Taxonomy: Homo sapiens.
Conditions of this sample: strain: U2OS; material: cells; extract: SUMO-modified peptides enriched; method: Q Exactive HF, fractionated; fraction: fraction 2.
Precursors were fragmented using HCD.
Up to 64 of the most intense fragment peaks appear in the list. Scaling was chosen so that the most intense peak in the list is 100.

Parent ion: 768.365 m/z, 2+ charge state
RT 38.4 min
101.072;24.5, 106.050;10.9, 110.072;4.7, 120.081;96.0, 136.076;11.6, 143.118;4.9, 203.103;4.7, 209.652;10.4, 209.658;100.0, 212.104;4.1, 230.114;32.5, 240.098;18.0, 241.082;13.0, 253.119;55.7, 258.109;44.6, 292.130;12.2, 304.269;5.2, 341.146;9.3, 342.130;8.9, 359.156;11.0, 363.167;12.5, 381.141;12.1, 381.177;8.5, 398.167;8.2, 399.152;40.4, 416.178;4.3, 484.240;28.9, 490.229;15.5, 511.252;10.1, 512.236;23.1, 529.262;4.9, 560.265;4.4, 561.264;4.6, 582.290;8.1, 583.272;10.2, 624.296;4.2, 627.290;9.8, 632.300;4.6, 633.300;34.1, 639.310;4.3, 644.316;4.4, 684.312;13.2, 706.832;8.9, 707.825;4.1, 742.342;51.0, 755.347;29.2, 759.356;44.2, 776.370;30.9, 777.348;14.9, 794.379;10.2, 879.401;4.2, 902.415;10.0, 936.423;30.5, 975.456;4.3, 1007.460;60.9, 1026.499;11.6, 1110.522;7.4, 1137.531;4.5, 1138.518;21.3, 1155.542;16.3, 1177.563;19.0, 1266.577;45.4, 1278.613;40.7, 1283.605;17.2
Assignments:
- 106.050: y(1) +S
- 253.119: y(2) +F
- 381.177: y(3) +Q
- 742.342: y(6) +PTY
- 879.401: y(7) +H
- 936.423: y(8) +G
- 1007.460: y(9) +A
- 1177.563: y(11) +GI
- 1278.613: y(12) +T
- 258.109: b(2) +QE
- 359.156: b(3) +T
- 416.178: b(4) +G
- 529.262: b(5) +I
- 794.379: b(8) +AGH
- 1155.542: b(11) +PTY
- 1283.605: b(12) +Q
- 363.167: y(3)-H2O
- 240.098: b(2)-H2O
- 241.082: b(2)-NH3
- 341.146: b(3)-H2O
- 342.130: b(3)-NH3
- 398.167: b(4)-H2O
- 399.152: b(4)-NH3
- 511.252: b(5)-H2O
- 512.236: b(5)-NH3
- 582.290: b(6)-H2O
- 583.272: b(6)-NH3
- 639.310: b(7)-H2O
- 776.370: b(8)-H2O
- 777.348: b(8)-NH3
- 975.456: b(10)-NH3
- 1137.531: b(11)-H2O
- 1138.518: b(11)-NH3
- 1266.577: b(12)-NH3
- 633.300: b(12)-H2O^2
- 706.832: b(13)-H2O^2
- 101.072: a(1)
- 230.114: a(2)
- 759.356: prec-H2O^2
- 292.130: internal-YQ
- 490.229: internal-PTYQ
- 110.072: immonium H
- 120.081: immonium F
- 136.076: immonium Y
Suggested sequence: QETGIAGHPTYQFS, confident, 99%
Mods: none
Intensity explained: 78%
Bond coverage: 10 of 13
Organism: Homo sapiens